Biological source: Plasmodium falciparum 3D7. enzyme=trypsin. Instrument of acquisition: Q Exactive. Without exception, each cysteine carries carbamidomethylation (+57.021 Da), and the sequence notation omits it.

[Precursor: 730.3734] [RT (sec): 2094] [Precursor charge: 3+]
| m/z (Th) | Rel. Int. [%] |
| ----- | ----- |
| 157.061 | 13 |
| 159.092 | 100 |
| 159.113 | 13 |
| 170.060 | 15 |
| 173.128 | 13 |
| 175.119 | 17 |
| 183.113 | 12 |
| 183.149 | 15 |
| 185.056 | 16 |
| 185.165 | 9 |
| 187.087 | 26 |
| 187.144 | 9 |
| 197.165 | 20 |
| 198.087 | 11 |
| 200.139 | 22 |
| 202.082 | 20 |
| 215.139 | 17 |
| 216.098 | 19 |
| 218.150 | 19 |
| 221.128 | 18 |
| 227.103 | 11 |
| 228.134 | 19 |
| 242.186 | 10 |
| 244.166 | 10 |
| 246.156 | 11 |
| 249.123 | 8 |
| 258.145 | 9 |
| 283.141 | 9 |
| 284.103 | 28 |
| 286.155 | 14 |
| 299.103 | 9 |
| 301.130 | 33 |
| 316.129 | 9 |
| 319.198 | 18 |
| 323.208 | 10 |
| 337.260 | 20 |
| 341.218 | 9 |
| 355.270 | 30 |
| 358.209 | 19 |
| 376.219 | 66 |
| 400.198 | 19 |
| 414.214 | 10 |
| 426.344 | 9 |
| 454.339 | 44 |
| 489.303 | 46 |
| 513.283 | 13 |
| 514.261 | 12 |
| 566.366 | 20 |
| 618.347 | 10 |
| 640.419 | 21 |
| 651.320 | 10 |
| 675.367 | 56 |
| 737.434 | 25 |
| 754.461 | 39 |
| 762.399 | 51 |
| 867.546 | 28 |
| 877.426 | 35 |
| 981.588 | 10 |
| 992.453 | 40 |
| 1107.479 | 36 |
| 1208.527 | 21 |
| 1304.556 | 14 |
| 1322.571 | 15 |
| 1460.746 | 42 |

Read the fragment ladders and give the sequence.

For precursor m/z 730.3734 and charge 3+: neutral mass 2188.098 Da.

y ions: C-terminus first, starting mass water plus a proton (19.018):
y2 218.150: +199.132 = tentatively A + K, order unknown
y3 319.198: +101.048 = T
y4 376.219: +57.021 = G
y5 489.303: +113.084 = L/I
y6 618.347: +129.044 = E
y7 675.367: +57.020 = G
y8 762.399: +87.032 = S
y9 877.426: +115.027 = D
y10 992.453: +115.027 = D
y11 1107.479: +115.026 = D
y12 1208.527: +101.048 = T
y13 1322.571: +114.044 = N
Delta mass, final y ion to intact peptide (MH+): 866.53 = unidentified residues

Here is the b series, read from the N-terminus and starting from a proton (1.007):
b2 242.186: +241.179 = tentatively K + L/I, order unknown
b3 355.270: +113.084 = L/I
b4 454.339: +99.069 = V
b5 640.419: +186.080 = W
b6 754.461: +114.042 = N
b7 867.546: +113.085 = L/I
b8 981.588: +114.042 = N

These singly charged ions give only part of the sequence: [241.179 Da]LVWNLNTDDDSGELGT[199.132 Da]. Leu and Ile weigh the same, so both are written L.

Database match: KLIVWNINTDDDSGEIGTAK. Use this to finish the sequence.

KL weighs 241.179, for the gap of 241.179.
AK weighs 199.132, for the gap of 199.132.
Total: 2188.101 Da calculated, 2188.098 Da from the precursor.

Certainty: 99%
Peak assignments: 159.092 imm W | 376.219 y4 | 675.367 y7 | 762.399 y8 | 489.303 y5 | 454.339 b4 | 992.453 y10 | 754.461 b6 | 1107.479 y11 | 877.426 y9 | 301.130 internal WN | 355.270 b3 | 867.546 b7 | 737.434 b6-NH3 | 200.139 y2-H2O | 640.419 b5 | 1208.527 y12 | 337.260 b3-H2O | 400.198 internal VWN | 228.134 internal NI | 358.209 y4-H2O | 218.150 y2 | 216.098 internal NT | 319.198 y3 | 1322.571 y13 | 286.155 internal VW | 1304.556 y13-H2O | 513.283 internal IVWN | 198.087 internal NT-H2O | 242.186 b2 | 981.588 b8 | 618.347 y6 | 414.214 internal WNI | 426.344 a4